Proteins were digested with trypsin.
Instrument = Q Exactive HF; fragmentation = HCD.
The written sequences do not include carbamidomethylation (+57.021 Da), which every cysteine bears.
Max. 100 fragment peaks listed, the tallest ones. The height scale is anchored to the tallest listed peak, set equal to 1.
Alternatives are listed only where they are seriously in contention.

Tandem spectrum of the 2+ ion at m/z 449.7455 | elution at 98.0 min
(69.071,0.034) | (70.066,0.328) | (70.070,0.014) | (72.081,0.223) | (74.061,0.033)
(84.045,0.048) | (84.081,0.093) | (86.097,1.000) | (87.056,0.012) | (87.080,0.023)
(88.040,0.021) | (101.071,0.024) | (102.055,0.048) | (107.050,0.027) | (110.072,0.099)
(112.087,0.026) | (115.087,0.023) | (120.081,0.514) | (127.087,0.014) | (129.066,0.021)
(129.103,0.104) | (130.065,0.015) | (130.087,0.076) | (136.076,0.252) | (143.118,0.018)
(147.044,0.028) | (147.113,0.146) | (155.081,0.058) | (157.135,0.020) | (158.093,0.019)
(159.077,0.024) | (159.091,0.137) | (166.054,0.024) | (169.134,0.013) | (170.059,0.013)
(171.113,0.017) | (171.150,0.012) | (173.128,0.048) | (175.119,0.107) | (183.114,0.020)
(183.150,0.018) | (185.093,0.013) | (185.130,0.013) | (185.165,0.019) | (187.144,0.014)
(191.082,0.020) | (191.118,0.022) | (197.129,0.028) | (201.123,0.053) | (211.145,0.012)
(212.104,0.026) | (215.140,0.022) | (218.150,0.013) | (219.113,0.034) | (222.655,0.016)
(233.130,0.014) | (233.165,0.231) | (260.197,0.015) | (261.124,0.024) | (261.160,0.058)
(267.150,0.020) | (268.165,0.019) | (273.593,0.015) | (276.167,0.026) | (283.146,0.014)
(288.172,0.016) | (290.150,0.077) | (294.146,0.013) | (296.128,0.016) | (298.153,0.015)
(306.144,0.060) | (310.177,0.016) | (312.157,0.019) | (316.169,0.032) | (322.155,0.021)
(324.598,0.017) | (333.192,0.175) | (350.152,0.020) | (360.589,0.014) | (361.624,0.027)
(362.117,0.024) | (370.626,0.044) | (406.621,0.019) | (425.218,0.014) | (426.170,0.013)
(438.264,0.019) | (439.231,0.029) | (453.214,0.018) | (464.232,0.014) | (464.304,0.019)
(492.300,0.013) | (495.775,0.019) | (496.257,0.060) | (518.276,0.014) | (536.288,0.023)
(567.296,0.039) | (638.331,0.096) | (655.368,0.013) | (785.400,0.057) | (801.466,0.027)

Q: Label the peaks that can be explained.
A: 147.113 = y1 +K | 333.192 = y2 +W | 496.257 = y3 +Y | 567.296 = y4 +A | 638.331 = y5 +A | 785.400 = y6 +F | 261.160 = b2 +IF | 129.103 = y1-H2O | 130.087 = y1-NH3 | 316.169 = y2-NH3 | 233.165 = a2 | 191.118 = int. FA-CO | 219.113 = int. FA | 290.150 = int. FAA | 306.144 = int. AAY | 322.155 = int. YW-CO | 350.152 = int. YW | 453.214 = int. FAAY | 84.081 = immonium K-NH3 | 86.097 = immonium L/I | 120.081 = immonium F | 136.076 = immonium Y | 159.091 = immonium W

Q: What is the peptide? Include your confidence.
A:
1) IFAAYWK (prob. 0.99)

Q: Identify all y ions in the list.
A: y1, y2, y3, y4, y5 and y6.

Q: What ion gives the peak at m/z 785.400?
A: Ion: y6. m/z: 785.400. Corresponds to the last 6 residues (FAAYWK), charge 1+.

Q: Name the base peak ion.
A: The ion observed at m/z 86.097 is immonium L/I. It represents the immonium ion of leucine or isoleucine.